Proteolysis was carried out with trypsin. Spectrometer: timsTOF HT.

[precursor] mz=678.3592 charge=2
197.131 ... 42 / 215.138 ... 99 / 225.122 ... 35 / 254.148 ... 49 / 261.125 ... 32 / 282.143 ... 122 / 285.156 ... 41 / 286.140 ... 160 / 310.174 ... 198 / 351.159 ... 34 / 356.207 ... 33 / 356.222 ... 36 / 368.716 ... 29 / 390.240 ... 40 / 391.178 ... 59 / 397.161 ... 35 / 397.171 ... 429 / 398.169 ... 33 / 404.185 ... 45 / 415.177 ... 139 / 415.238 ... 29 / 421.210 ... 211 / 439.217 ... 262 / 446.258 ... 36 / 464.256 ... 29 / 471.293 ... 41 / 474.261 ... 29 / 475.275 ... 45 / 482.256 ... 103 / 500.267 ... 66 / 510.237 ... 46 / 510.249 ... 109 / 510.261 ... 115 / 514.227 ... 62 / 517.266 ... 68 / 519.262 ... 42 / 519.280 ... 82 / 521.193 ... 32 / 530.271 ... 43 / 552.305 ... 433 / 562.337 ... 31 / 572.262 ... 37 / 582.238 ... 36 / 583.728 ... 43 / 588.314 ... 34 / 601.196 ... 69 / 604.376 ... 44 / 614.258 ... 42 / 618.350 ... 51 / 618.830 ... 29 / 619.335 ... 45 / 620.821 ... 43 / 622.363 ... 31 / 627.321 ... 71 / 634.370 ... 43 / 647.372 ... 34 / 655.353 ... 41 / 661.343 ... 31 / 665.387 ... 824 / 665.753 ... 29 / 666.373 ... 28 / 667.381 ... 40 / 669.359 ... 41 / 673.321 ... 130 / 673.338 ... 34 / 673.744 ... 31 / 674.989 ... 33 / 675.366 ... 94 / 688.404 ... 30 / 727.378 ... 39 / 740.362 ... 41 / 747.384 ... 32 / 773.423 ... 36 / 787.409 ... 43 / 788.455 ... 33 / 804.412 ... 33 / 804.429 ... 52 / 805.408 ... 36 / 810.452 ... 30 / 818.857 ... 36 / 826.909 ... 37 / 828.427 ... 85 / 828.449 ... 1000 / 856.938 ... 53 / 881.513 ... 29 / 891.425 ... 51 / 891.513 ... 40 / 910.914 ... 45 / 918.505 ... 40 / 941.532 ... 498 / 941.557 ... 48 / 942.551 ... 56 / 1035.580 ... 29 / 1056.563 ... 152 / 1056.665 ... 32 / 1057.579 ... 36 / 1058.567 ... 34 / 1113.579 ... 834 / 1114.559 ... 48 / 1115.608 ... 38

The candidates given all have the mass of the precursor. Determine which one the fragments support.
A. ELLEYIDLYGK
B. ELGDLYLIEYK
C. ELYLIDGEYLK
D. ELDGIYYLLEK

Answer: B (ELGDLYLIEYK). Totals of matched b and y ions: 2 for A, 10 for B, 5 for C and 5 for D.

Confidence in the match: confident
Ions assigned: {"310.174": "y2", "439.217": "y3", "552.305": "y4", "665.387": "y5", "828.449": "y6", "941.532": "y7", "1056.563": "y8", "1113.579": "y9", "415.177": "b4", "804.412": "b7", "421.210": "y3-H2O", "647.372": "y5-H2O", "225.122": "b2-H2O", "282.143": "b3-H2O", "397.171": "b4-H2O", "510.261": "b5-H2O", "673.321": "b6-H2O", "215.138": "a2", "669.359": "precursor-H2O^2+", "286.140": "int LGD", "390.240": "int LYL", "519.280": "int YLIE"}